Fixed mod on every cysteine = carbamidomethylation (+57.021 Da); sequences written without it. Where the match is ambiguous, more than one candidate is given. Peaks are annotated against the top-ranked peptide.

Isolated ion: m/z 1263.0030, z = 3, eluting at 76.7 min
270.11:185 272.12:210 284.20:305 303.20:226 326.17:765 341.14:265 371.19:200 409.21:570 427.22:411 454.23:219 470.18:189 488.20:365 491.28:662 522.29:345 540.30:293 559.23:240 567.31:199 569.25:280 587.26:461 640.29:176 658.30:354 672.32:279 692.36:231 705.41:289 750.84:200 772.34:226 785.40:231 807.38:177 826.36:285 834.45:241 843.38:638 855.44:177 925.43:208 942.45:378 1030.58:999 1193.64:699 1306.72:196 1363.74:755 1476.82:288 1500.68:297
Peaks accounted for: 303.20 [y3+]; 491.28 [y5+]; 705.41 [y7+]; 834.45 [y8+]; 1030.58 [y10+]; 1193.64 [y11+]; 1306.72 [y12+]; 1363.74 [y13+]; 1476.82 [y14+]; 272.12 [b3+]; 488.20 [b5+]; 587.26 [b6+]; 658.30 [b7+]; 772.34 [b8+]; 843.38 [b9+]; 942.45 [b10+]; 1500.68 [b16+]; 569.25 [b6-H2O+]; 640.29 [b7-H2O+]; 826.36 [b9-NH3+]; 925.43 [b10-NH3+]; 284.20 [internal-AVL]; 326.17 [internal-PVE]; 371.19 [internal-LGAE]; 427.22 [internal-PVET]; 540.30 [internal-PVETI]
Sequences that fit:
1. AEATDVANAVLDGSDAILLGAETLIGLYPVETISTVGK | 90%
Molecular formula: C167H276N40O59; Monoisotopic mass: 3785.9826 Da; Error: +1.2 ppm; Measured neutral mass: 3785.987 Da

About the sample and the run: Proteins were digested with trypsin. Fragmented using HCD.